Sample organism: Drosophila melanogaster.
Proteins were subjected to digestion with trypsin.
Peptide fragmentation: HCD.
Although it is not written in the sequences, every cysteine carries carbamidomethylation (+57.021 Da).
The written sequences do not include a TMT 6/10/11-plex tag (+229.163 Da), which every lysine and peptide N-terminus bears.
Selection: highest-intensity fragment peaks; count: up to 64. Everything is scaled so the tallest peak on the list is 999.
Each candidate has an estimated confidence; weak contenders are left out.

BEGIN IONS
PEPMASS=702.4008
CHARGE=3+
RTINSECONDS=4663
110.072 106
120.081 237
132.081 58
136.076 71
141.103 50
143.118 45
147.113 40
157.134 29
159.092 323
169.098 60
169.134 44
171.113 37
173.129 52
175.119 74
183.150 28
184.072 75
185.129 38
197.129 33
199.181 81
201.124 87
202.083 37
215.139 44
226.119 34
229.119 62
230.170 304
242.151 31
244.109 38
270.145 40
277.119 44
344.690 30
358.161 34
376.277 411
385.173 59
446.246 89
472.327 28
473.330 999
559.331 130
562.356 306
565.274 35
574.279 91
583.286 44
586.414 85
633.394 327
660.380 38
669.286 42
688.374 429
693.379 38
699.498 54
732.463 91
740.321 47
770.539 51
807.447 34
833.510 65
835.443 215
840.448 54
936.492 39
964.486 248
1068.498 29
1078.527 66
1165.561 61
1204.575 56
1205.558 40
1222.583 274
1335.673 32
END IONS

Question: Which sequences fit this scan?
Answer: SEIEFENSGIALIPK (prob. 99%)

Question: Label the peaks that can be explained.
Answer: 120.081 -> immonium F | 143.118 -> internal GI-CO | 157.134 -> internal IA-CO | 171.113 -> internal GI | 184.072 -> internal NS-H2O | 185.129 -> internal IA | 202.083 -> internal NS | 230.170 -> cleaved tag | 242.151 -> internal GIA | 277.119 -> internal EF | 376.277 -> y1 | 446.246 -> b2 | 473.330 -> y2 | 559.331 -> b3 | 562.356 -> y9-H2O++ | 586.414 -> y3 | 660.380 -> a4 | 688.374 -> b4 | 699.498 -> y4 | 770.539 -> y5 | 807.447 -> a5 | 835.443 -> b5 | 936.492 -> a6 | 964.486 -> b6 | 1078.527 -> b7 | 1165.561 -> b8 | 1204.575 -> b9-H2O | 1205.558 -> b9-NH3 | 1222.583 -> b9 | 1335.673 -> b10

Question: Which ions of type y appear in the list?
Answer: y1, y2, y3, y4 and y5.